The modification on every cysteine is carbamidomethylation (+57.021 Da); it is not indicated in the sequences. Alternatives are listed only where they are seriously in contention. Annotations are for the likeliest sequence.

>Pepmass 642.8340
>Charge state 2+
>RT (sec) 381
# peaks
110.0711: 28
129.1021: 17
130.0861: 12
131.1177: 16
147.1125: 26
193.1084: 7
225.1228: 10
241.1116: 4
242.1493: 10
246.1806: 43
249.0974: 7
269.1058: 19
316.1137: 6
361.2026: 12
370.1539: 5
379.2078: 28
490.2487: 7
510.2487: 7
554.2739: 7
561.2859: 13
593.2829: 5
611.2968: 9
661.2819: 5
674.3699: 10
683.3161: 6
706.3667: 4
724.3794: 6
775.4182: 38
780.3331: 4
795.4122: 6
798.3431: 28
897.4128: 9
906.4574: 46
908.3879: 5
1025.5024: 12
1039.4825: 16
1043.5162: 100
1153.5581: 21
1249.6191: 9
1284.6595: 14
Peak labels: 147.1125 y1 | 246.1806 y2 | 490.2487 y4 | 561.2859 y5 | 674.3699 y6 | 775.4182 y7 | 906.4574 y8 | 1043.5162 y9 | 242.1493 b2 | 379.2078 b3 | 510.2487 b4 | 611.2968 b5 | 724.3794 b6 | 795.4122 b7 | 1039.4825 b9 | 129.1021 y1-H2O | 130.0861 y1-NH3 | 1025.5024 y9-H2O | 1153.5581 y10-H2O | 225.1228 b2-NH3 | 593.2829 b5-H2O | 706.3667 b6-H2O | 1284.6595 parent | 241.1116 int(HM-CO) | 269.1058 int(HM) | 316.1137 int(AED) | 370.1539 int(HMT) | 110.0711 Imm-H
First choice: LQHMTLAEDVK - 99%
Elemental formula: C55H93N15O18S
Calculated monoisotopic mass: 1283.6544 Da
Precursor mass error: -0.7 ppm
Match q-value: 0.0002
Order not shown by the fragments: L1-Q2, E8-D9

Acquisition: Digestion was done with trypsin. Tandem mass spectra were obtained on Orbitrap Fusion Lumos.